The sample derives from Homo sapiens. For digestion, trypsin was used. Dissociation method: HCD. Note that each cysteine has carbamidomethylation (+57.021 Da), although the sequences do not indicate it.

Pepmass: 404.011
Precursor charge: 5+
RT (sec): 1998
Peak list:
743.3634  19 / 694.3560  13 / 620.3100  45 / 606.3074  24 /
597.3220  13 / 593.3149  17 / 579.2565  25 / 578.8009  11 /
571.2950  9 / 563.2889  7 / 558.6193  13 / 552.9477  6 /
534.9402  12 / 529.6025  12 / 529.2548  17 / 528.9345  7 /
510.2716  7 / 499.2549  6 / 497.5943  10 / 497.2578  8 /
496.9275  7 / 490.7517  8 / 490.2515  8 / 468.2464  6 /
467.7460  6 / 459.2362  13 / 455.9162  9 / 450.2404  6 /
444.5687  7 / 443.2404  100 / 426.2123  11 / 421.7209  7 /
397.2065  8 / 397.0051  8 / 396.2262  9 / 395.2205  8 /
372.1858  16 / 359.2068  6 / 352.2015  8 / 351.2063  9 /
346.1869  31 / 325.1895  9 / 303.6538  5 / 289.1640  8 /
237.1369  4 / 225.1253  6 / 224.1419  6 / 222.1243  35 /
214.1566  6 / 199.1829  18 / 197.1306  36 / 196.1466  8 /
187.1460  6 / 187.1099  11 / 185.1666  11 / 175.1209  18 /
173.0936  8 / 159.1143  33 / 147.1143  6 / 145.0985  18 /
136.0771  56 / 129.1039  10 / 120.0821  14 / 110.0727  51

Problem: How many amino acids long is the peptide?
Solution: A total of 18 residues.

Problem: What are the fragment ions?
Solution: y1 at 175.1209, y2 at 289.1640, y3 at 346.1869, y4 at 443.2404, y4++ at 222.1243, y5 at 606.3074, y5++ at 303.6538, y6 at 743.3634, y6++ at 372.1858, y7++ at 421.7209, y8++ at 490.2515, y10++ at 597.3220, y12++ at 694.3560, y13+++ at 496.9275, y14+++ at 534.9402, y15+++ at 558.6193, y4-NH3 at 426.2123, b2-H2O at 224.1419, b2-NH3 at 225.1253, b3-H2O at 325.1895, b4-H2O at 396.2262, b4-NH3 at 397.2065, b5-H2O at 510.2716, b11-H2O++ at 578.8009, a2 at 214.1566, int(TA-CO) at 145.0985, int(TA) at 173.0936, int(HV) at 237.1369, int(HTI) at 352.2015, int(VHYP) at 497.2578, immonium H at 110.0727, immonium Y at 136.0771, y8++ M+1 at 490.7517

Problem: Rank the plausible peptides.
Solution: QLTANTGHTIHVHYPGNR
Probability: 0.99

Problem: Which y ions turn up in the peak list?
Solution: y1, y2, y3, y4, y5, y6, y7, y8, y10, y12, y13, y14 and y15.

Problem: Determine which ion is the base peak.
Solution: At m/z 443.2404 the ion is y4, which denotes the last 4 residues (PGNR), charge 1+.